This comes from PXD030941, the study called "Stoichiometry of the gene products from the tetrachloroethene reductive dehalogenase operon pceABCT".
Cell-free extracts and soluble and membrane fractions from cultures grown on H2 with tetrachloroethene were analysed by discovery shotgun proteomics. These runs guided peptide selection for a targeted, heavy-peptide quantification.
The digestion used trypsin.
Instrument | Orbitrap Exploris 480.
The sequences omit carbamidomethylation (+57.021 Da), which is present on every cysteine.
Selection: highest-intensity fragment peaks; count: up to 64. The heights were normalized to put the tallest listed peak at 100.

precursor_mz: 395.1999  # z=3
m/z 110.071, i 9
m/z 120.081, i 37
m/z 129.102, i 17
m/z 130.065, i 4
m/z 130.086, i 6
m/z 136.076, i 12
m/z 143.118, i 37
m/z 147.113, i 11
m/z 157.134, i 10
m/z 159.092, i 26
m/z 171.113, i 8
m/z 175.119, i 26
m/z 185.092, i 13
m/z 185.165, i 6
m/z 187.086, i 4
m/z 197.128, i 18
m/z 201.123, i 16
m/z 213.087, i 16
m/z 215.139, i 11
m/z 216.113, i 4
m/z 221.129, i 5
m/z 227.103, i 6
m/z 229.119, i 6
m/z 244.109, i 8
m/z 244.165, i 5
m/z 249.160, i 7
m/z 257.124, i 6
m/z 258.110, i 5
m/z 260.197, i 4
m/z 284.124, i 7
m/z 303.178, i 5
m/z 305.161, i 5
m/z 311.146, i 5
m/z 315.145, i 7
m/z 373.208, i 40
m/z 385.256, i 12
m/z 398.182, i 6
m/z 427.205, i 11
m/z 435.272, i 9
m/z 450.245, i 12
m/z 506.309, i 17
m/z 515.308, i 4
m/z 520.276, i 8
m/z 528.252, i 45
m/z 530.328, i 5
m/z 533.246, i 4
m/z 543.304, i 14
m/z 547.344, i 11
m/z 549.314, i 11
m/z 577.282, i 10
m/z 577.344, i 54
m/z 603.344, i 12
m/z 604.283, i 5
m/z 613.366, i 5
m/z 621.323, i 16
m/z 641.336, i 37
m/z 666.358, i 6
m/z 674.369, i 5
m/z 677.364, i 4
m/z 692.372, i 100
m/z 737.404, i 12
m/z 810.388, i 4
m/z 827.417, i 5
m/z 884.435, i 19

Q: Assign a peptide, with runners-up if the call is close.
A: VEAGWITHDR
Confidence in the match: firm, 99%

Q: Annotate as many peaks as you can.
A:
mz,ion
175.119,y1
427.205,y3
528.252,y4
641.336,y5
827.417,y6
884.435,y7
229.119,b2
810.388,y6-17
201.123,a2
258.110,internal EAG
315.145,internal AGW
110.071,H immonium
159.092,W immonium

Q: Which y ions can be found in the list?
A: y1, y3, y4, y5, y6 and y7.

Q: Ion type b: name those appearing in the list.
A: b2.

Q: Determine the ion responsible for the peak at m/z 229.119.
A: Identity of m/z 229.119: b2 - the first 2 residues (VE), charge 1+.

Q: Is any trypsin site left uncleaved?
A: It has none.